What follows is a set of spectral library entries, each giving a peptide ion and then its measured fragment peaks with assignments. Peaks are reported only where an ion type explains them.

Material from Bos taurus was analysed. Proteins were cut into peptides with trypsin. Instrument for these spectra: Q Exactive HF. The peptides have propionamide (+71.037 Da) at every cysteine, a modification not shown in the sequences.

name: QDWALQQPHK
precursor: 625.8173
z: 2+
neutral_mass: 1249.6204
msms:
  - {mz: 101.07, intensity: 0.17, ann: "a1"}
  - {mz: 110.07, intensity: 1.00, ann: "immonium H"}
  - {mz: 129.10, intensity: 0.18, ann: "y1-H2O"}
  - {mz: 147.11, intensity: 0.13, ann: "y1"}
  - {mz: 159.09, intensity: 0.41, ann: "immonium W"}
  - {mz: 226.08, intensity: 0.25, ann: "b2-H2O"}
  - {mz: 244.09, intensity: 0.20, ann: "b2"}
  - {mz: 266.16, intensity: 0.09, ann: "y2-H2O"}
  - {mz: 363.21, intensity: 0.09, ann: "y3-H2O"}
  - {mz: 381.23, intensity: 0.55, ann: "y3"}
  - {mz: 411.23, intensity: 0.08, ann: "y7²⁺"}
  - {mz: 413.14, intensity: 0.35, ann: "b3-NH3"}
  - {mz: 430.17, intensity: 0.11, ann: "b3"}
  - {mz: 484.18, intensity: 0.29, ann: "b4-NH3"}
  - {mz: 491.27, intensity: 0.10, ann: "y4-H2O"}
  - {mz: 492.26, intensity: 0.11, ann: "y4-NH3"}
  - {mz: 501.21, intensity: 0.10, ann: "b4"}
  - {mz: 504.27, intensity: 0.08, ann: "y8²⁺"}
  - {mz: 596.27, intensity: 0.08, ann: "b5-H2O"}
  - {mz: 616.81, intensity: 0.47, ann: "precursor-H2O²⁺"}
  - {mz: 620.32, intensity: 0.13, ann: "y5-NH3"}
  - {mz: 637.34, intensity: 0.29, ann: "y5"}
  - {mz: 750.42, intensity: 0.35, ann: "y6"}
  - {mz: 821.46, intensity: 0.31, ann: "y7"}
  - {mz: 1007.53, intensity: 0.15, ann: "y8"}
Confidence in the match: secure